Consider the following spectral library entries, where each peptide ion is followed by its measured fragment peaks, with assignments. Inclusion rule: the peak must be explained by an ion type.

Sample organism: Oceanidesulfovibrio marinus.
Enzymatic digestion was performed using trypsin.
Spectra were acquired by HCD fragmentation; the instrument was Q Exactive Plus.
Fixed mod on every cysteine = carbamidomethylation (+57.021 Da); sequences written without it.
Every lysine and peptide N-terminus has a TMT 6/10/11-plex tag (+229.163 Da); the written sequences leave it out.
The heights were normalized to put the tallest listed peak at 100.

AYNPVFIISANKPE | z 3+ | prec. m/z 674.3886
120.081	57	F immonium
136.076	3	Y immonium
201.123	5	int. IS
230.170	65	whole tag
233.165	12	int. FI-CO
245.113	83	y2
261.159	9	int. FI
301.206	6	b1
455.318	6	int. KP
464.271	7	b2
472.307	19	int. NK
543.344	12	int. ANK
550.319	3	a3
578.313	100	b3
602.375	15	y3
630.376	32	int. SANK
716.416	22	y4
746.440	7	a5
774.434	52	b5
787.451	20	y5
857.461	5	y6-NH3
874.482	47	y6
889.023	16	b12²⁺
893.507	5	a6
921.502	60	b6
987.568	17	y7
1034.585	19	b7
1100.652	5	y8
1147.669	3	b8
1247.720	6	y9
Probability correct: 0.99

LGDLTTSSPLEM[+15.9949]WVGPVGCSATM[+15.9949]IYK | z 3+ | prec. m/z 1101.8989
155.081	17	int. GP
159.091	100	W immonium
183.149	12	int. PL-CO
211.144	14	int. PL
230.170	11	whole tag
254.149	19	int. VGP
259.074	8	int. EM[+15.9949]-H2O
277.085	19	int. EM[+15.9949]
306.126	16	int. M[+15.9949]W-CO
334.122	15	int. M[+15.9949]W
340.186	49	int. PLE
376.275	73	y1
433.190	12	int. M[+15.9949]WV
487.222	57	int. PLEM[+15.9949]
515.302	24	b3
539.338	84	y2
628.386	14	b4
652.422	35	y3
673.302	11	int. PLEM[+15.9949]W
704.379	9	y11-CH4SO²⁺
729.434	22	b5
732.888	16	y12-CH4SO²⁺
735.459	12	y4-CH4SO
736.378	40	y11²⁺
764.888	61	y12²⁺
799.458	19	y4
814.421	8	y13²⁺
830.483	25	b6
836.507	17	y5-CH4SO
899.504	10	b7-H2O
900.506	27	y5
907.546	9	y6-CH4SO
917.517	29	b7
971.543	14	y6
986.535	35	b8-H2O
994.576	12	y7-CH4SO
1004.545	100	b8
1058.574	24	y7
1211.628	21	y9-CH4SO
1214.683	24	b10
1218.605	12	y8
1275.626	40	y9
1343.725	33	b11
1407.748	10	y11-CH4SO
1464.771	31	y12-CH4SO
1471.747	19	y11
1490.759	27	b12
1528.769	51	y12
1775.908	13	b14
Probability correct: 0.99

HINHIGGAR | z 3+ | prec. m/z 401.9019
110.072	100	H immonium
112.087	4	R-NH3 immonium
158.093	10	y1-NH3
175.119	35	y1
184.118	4	b1²⁺
230.170	24	whole tag
286.151	4	y3-NH3
297.681	6	b3²⁺
303.176	4	y3
305.674	6	y6²⁺
339.233	5	a1
343.171	7	y4-NH3
357.696	5	b4-NH3²⁺
360.199	76	y4
366.210	14	b4²⁺
367.229	27	b1
396.226	7	p-NH3³⁺
473.283	26	y5
480.313	12	b2
594.357	29	b3
714.388	6	b4-NH3
731.414	7	b4
Probability correct: 0.99

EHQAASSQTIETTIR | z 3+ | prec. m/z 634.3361
101.071	20	Q immonium
112.087	5	R-NH3 immonium
158.092	5	y1-NH3
175.119	26	y1
216.097	5	int. SQ
230.170	23	whole tag
312.668	100	b3²⁺
348.187	97	b4²⁺
359.211	6	b1
383.705	42	b5²⁺
389.249	5	y3
418.216	19	b6-H2O²⁺
427.222	17	b6²⁺
461.732	9	b7-H2O²⁺
468.277	5	a2
490.298	21	y4
496.271	36	b2
525.760	8	b8-H2O²⁺
534.767	9	b8²⁺
576.287	15	b9-H2O²⁺
619.340	33	y5
624.331	10	b3
695.366	10	b4
732.424	30	y6
766.402	12	b5
833.472	39	y7
944.505	6	y8-NH3
961.528	11	y8
1048.567	12	y9
1135.596	15	y10
1206.633	10	y11
Probability correct: 0.99